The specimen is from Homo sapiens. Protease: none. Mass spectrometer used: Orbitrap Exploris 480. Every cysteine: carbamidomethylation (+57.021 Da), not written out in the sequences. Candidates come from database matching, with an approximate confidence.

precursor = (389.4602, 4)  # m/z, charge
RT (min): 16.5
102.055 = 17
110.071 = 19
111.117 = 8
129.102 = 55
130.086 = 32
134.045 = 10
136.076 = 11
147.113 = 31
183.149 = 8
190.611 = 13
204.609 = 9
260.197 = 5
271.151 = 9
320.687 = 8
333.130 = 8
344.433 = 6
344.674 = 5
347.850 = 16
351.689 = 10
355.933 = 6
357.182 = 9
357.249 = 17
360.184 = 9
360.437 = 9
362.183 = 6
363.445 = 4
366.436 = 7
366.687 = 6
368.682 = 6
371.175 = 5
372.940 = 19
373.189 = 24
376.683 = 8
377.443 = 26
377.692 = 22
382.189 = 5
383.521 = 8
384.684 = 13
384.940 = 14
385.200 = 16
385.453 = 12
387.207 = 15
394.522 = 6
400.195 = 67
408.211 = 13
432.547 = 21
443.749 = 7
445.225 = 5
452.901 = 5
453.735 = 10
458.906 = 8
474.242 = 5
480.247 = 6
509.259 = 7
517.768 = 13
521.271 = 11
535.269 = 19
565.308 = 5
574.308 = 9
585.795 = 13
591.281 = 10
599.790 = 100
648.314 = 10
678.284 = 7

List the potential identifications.
1. NRHIDRNYEPLK (confident, 99%)

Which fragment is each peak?
m/z 102.055: immonium E
m/z 110.071: immonium H
m/z 129.102: y1-H2O
m/z 130.086: y1-NH3
m/z 136.076: immonium Y
m/z 147.113: y1
m/z 204.609: b3++
m/z 260.197: y2
m/z 271.151: b2
m/z 357.182: b8+++
m/z 357.249: y3
m/z 385.200: precursor-NH3++++
m/z 385.453: precursor-NH3++++ iso1
m/z 400.195: b9+++
m/z 408.211: b3
m/z 432.547: b10+++
m/z 445.225: b7-NH3++
m/z 453.735: b7++
m/z 509.259: y8-NH3++
m/z 517.768: y8++
m/z 535.269: b8++
m/z 565.308: y9-H2O++
m/z 574.308: y9++
m/z 591.281: b9-NH3++
m/z 599.790: b9++
m/z 648.314: b10++

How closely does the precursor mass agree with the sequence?
The calculated m/z comes out at 389.4588, for an error of +3.5 ppm.